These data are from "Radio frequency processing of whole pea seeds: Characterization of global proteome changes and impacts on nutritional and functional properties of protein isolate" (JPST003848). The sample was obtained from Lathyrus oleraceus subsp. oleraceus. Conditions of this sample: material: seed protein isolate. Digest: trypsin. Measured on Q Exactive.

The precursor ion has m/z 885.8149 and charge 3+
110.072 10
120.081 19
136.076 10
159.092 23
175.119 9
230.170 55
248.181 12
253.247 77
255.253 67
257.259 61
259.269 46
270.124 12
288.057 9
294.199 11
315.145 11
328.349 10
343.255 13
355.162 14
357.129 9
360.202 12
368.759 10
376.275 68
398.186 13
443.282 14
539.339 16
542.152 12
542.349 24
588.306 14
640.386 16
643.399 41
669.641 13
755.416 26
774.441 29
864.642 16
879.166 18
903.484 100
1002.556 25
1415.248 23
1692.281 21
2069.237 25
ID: [TMT6plex]-NVVTMEVIQWTALWDTYK[TMT6plex]
How sure: almost certain
Mods: a TMT 6/10/11-plex tag on the N-terminus and a TMT 6/10/11-plex tag on K18 | Formula: C118[13C]8H193N25[15N]2O33S | Theoretical neutral mass: 2654.4184 Da | Mass error: +1.7 ppm | Matched intensity: 44% | Bond coverage: 10 of 17 | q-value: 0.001 | Measured neutral mass: 2654.423 Da | Order not shown by the fragments: N1-V2, I8-W14
Marked peaks:
* 136.076 = imm. Y
* 159.092 = imm. W
* 230.170 = intact tag
* 376.275 = y1
* 443.282 = b2
* 539.339 = y2
* 542.349 = b3
* 640.386 = y3
* 643.399 = b4
* 755.416 = y4
* 774.441 = b5
* 903.484 = b6
* 1002.556 = b7